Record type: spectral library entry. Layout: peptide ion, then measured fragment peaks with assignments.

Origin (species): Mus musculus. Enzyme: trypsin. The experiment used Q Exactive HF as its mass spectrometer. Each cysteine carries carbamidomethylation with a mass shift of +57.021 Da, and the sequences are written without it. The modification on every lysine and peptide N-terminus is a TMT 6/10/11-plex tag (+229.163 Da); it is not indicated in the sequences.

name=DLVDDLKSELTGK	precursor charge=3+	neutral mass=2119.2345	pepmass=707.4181
peak_mz    height     Ion
120.081    74
121.100    5
136.076    69
137.785    5
176.160    6
188.160    16
212.103    5
216.098    7
217.134    25
226.082    7
230.170    100        tag ion
234.124    6
236.092    85
245.129    8
248.181    8
258.108    6
264.087    49
281.113    8
345.197    40         b_1
374.134    5
376.276    73         y_1
392.145    21
433.297    16         y_2
458.281    16         b_2
507.317    38
557.350    15         b_3
629.378    7          b_7^2
647.429    6          y_4
654.384    19
667.427    7          y_8^2
672.377    24         b_4
724.939    6          y_9^2
737.416    6          b_9^2
751.437    39
787.404    19         b_5
802.451    9
863.505    5          y_6
982.563    5
984.071    5
1315.692   5
//
Probability correct: 99%

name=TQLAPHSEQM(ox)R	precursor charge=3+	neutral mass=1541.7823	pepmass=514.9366
peak_mz    height     Ion
158.093    6          y_1-NH3
166.062    8
173.150    6
175.119    16         y_1
175.157    7
176.160    10
188.160    9
207.125    11
212.965    8
225.099    6
226.119    7
230.171    85         tag ion
235.119    22
247.197    9
303.224    5          a_1
330.234    37
331.218    19         b_1
348.245    13
358.229    45
361.173    4
370.178    8
376.277    21
386.215    7          y_3-CH4SO
415.251    5
431.283    9          a_2
441.267    9          b_2-H2O
447.314    21
459.277    100        b_2
506.341    5
544.367    24         a_3
572.362    53         b_3
575.372    9
602.290    46         y_5-CH4SO
615.405    7          a_4
643.399    39         b_4
672.425    65
739.350    16         y_6-CH4SO
836.403    19         y_7-CH4SO
871.521    8
872.521    11
//
Probability correct: 98%

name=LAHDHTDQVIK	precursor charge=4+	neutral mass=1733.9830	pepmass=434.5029
peak_mz    height     Ion
120.081    10
136.076    5
143.118    9
175.119    5
176.160    5
188.160    5
211.487    5
230.170    47         tag ion
237.123    7
248.181    4
253.093    7          HD internal
315.259    4          a_1
331.254    4
333.692    6          b_4^2
336.130    4          DHT-H2O internal
343.254    12         b_1
354.141    5          DHT internal
375.272    5
376.276    100        y_1
379.219    4
388.224    24
393.216    5          b_5-H2O^2
402.221    18         b_5^2
407.781    5
414.291    17         b_2
430.732    6
443.740    12         b_6-H2O^2
451.297    7
472.818    5
486.816    4
489.360    41         y_2
501.254    15         b_7-H2O^2
505.318    5
510.259    25         b_7^2
518.772    11
523.342    11
551.350    9          b_3
565.282    4          b_8-H2O^2
574.289    7          b_8^2
666.377    37         b_4
//
Probability correct: 99%

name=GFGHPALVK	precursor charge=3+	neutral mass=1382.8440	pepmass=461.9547
peak_mz    height     Ion
120.081    13         F immonium
136.076    5
141.102    44         PA-CO internal
149.045    10
167.055    15
169.097    50         PA internal
175.119    14
176.160    8
185.128    4          AL internal
188.092    4
188.160    9
225.043    5
230.170    78         tag ion
248.181    6
259.197    7          a_1
260.184    5
282.181    15         PAL internal
287.191    26         b_1
300.676    27
314.673    22         b_4^2
341.017    11
342.997    4
359.028    94
372.188    5
376.275    93         y_1
398.718    5          b_6^2
406.265    26         a_2
433.297    8
434.260    37         b_2
451.286    8
474.769    6
475.344    55         y_2
491.281    100        b_3
530.350    10
584.350    8
588.428    42         y_3
600.345    53         a_4
628.340    42         b_4
659.465    25         y_4
756.518    7          y_5
//
Probability correct: 99%

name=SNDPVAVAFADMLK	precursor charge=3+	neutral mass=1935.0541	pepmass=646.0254
peak_mz    height     Ion
120.081    78         F immonium
155.071    7
183.424    8
191.118    8
197.129    7          PV internal
230.170    80         tag ion
243.619    7
317.202    9          b_1
322.166    33
334.139    8          FAD internal
371.700    32
376.276    85         y_1
407.219    11
451.772    13
489.360    41         y_2
505.319    9
530.334    93
546.272    100        b_3
550.505    9
578.860    28
589.334    8          y_9-NH3^2
620.401    8          y_3
635.402    12
643.326    34         b_4
709.822    15
714.399    9          a_5
735.427    11         y_4
742.393    41         b_5
749.438    11
813.430    99         b_6
912.499    9          b_7
1975.734   9
//
Probability correct: 99%